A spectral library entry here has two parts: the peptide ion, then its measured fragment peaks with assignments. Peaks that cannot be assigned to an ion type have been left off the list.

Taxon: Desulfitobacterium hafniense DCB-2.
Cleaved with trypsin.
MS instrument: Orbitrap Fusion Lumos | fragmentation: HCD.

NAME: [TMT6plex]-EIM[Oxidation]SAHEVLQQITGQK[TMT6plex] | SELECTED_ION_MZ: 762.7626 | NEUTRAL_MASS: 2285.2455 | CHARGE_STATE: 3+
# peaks
[110.072] 100 = immonium H
[230.172] 43 = intact tag
[376.279] 39 = y1
[444.304] 8 = a2
[457.738] 29 = b6²⁺
[522.260] 31 = b7²⁺
[561.361] 21 = y3
[571.794] 17 = b8²⁺
[662.410] 38 = y4
[706.372] 11 = b4
[713.410] 18 = b5-CH4SO
[775.492] 18 = y5
[777.410] 30 = b5
[886.534] 9 = y6-NH3
[903.556] 12 = y6
[914.468] 10 = b6
[979.514] 9 = b7-CH4SO
Reliability: 99%

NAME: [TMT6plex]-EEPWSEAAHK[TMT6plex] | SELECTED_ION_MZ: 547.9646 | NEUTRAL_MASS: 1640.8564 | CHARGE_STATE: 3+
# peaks
[102.056] 15 = immonium E
[110.072] 37 = immonium H
[159.093] 29 = immonium W
[181.110] 4 = int AH-CO
[199.073] 7 = int SE-H2O
[209.105] 7 = int AH
[217.084] 13 = int SE
[230.172] 45 = intact tag
[256.146] 5 = int PW-CO
[257.173] 72 = y2²⁺
[284.142] 9 = int PW
[288.121] 5 = int SEA
[292.692] 16 = y3²⁺
[328.211] 9 = y4²⁺
[331.221] 7 = a1
[359.216] 23 = b1
[376.279] 100 = y1
[383.727] 4 = y5-H2O²⁺
[436.249] 4 = y6²⁺
[460.264] 14 = a2
[470.249] 3 = b2-H2O
[488.260] 93 = b2
[513.339] 77 = y2
[577.816] 5 = y8²⁺
[578.317] 6 = y8²⁺ M+1
[584.377] 44 = y3
[585.313] 41 = b3
[642.335] 3 = y9²⁺
[655.414] 28 = y4
[743.397] 20 = a4
[766.446] 3 = y5-H2O
[771.393] 39 = b4
[784.457] 11 = y5
[830.431] 9 = a5
[840.415] 35 = b5-H2O
[858.426] 28 = b5
[871.490] 16 = y6
[959.473] 10 = a6
[969.458] 7 = b6-H2O
[987.469] 38 = b6
[1030.512] 4 = a7
[1058.506] 22 = b7
[1101.548] 3 = a8
[1102.553] 4 = a8 M+1
[1129.544] 13 = b8
[1130.547] 16 = b8 M+1
Reliability: 99%